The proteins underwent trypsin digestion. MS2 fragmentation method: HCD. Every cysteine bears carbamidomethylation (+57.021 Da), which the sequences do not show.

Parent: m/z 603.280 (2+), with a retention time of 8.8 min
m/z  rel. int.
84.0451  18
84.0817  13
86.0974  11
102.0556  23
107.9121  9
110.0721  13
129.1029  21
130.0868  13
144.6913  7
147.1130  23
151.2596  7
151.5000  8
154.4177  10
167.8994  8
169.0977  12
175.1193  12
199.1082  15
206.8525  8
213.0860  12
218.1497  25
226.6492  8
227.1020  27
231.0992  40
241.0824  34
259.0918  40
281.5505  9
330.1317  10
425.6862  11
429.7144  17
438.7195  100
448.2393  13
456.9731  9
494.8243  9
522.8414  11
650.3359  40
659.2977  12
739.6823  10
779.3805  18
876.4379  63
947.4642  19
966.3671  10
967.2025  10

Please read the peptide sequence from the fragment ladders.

Precursor (2+) at m/z 603.280: neutral mass 1204.545 Da.

From a start of water plus a proton (19.018), the y ions read from the C-terminal end:
y1 147.1130: +128.0952 = K
y2 218.1497: +71.0367 = A
y4 448.2393: +230.0896 = a gap (could be E + T, or M + V, in either order)
y6 650.3359: +202.0966 = a gap (could be A + M, or T + T, in either order)
y7 779.3805: +129.0446 = E
y8 876.4379: +97.0574 = P
y9 947.4642: +71.0263 = A
Delta mass, final y ion to intact peptide (MH+): 258.09 = tentatively E + E

The b ladder begins at 1.007 (a proton) and is read from the N-terminus:
b2 259.0918: +258.0845 = tentatively E + E
b3 330.1317: +71.0399 = A

These steps get as far as [gap 258.0845]APE[gap 202.0966][gap 230.0896]AK, leaving the gaps open.

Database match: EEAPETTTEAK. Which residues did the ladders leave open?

The gap of 258.0845 is EE, calculated 258.085.
The gap of 202.0966 is TT, calculated 202.095.
The gap of 230.0896 is TE, calculated 230.090.
Whole peptide: calculated 1204.546 Da, measured 1204.545.

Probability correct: 0.99
Annotation:
imm E-18 84.0451
imm K-17 84.0817
a1 102.0556
y1-18 129.1029
y1-17 130.0868
y1 147.1130
internal AP 169.0977
internal PE-28 199.1082
y2 218.1497
internal PE 227.1020
a2 231.0992
b2-18 241.0824
b2 259.0918
b3 330.1317
y8-18^2+ 429.7144
y8^2+ 438.7195
y4 448.2393
y6 650.3359
y7 779.3805
y8 876.4379
y9 947.4642